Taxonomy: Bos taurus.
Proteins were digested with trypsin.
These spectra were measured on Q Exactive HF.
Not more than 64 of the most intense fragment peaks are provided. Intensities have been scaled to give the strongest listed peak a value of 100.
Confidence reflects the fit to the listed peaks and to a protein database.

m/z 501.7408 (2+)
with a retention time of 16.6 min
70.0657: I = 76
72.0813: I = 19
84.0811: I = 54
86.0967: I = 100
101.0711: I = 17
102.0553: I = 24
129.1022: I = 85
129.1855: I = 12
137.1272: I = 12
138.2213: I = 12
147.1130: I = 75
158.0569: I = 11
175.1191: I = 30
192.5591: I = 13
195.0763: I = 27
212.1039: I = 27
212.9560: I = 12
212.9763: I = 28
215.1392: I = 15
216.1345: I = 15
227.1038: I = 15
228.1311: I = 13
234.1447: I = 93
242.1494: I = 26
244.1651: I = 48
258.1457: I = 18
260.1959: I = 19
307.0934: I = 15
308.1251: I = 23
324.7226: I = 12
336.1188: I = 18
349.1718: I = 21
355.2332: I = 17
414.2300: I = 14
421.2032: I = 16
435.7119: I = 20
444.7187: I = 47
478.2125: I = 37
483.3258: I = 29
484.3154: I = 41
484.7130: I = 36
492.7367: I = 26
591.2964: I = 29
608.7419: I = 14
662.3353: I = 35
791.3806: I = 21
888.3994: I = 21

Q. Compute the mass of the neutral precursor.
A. It is 1001.467 Da, since (m/z − 1.00728) × 2 gives that value.

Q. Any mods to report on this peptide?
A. The answer is no.

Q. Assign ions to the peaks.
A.
147.1130  y1
234.1447  y2
349.1718  y3
478.2125  y4
591.2964  y5
662.3353  y6
791.3806  y7
444.7187  y8++
212.1039  b2
129.1022  y1-H2O
216.1345  y2-H2O
435.7119  y8-H2O++
195.0763  b2-NH3
492.7367  p-H2O++
227.1038  int PE
70.0657  imm. P
84.0811  imm. K-NH3
86.0967  imm. L/I
102.0553  imm. E

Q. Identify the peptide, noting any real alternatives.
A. NPEAIEDSK, confident

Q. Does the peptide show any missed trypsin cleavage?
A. Zero missed sites.

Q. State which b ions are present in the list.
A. b2.

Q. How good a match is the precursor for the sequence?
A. The mass error is +0.5 ppm, as the calculated m/z is 501.7406.

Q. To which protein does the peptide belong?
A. Cadherin-6 (CDH6, Q3SWX5), residues 679 to 687.